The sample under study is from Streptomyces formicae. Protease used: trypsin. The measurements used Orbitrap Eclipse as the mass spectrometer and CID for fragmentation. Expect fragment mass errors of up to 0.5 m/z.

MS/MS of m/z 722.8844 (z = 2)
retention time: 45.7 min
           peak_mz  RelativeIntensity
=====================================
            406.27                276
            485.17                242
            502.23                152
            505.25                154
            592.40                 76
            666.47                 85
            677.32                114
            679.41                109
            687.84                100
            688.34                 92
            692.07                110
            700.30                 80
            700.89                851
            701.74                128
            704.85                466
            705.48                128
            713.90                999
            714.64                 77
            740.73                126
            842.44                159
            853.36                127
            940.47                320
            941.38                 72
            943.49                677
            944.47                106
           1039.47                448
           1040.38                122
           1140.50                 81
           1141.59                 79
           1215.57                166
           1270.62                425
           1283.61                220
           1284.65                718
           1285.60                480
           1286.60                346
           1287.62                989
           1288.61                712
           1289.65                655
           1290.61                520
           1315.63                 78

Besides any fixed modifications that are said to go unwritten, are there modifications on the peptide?
Modified: yes (a TMTpro tag on the N-terminus).

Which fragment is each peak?
b1 406.27; y4-NH3 485.17; y4 502.23; b2 505.25; b3 592.40; b4 679.41; precursor-H2O²⁺ 713.90; precursor-NH3²⁺ 714.64; b5 842.44; y7 853.36; y8 940.47; y8 13C 941.38; b6 943.49; b6 13C 944.47; y9 1039.47; y9 13C 1040.38; b8 1141.59; b9 1270.62

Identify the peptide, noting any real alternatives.
1) [TMTpro]-TVSSYTPTER (99%)

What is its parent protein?
Beta-carotene ketolase (KY5_7666, A0A291QMH0), residues 86 to 95.

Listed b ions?
b1, b2, b3, b4, b5, b6, b8 and b9.

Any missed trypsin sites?
Zero missed sites.

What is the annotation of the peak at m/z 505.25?
For m/z 505.25, the assignment is b2: the first 2 residues (TV), charge 1+.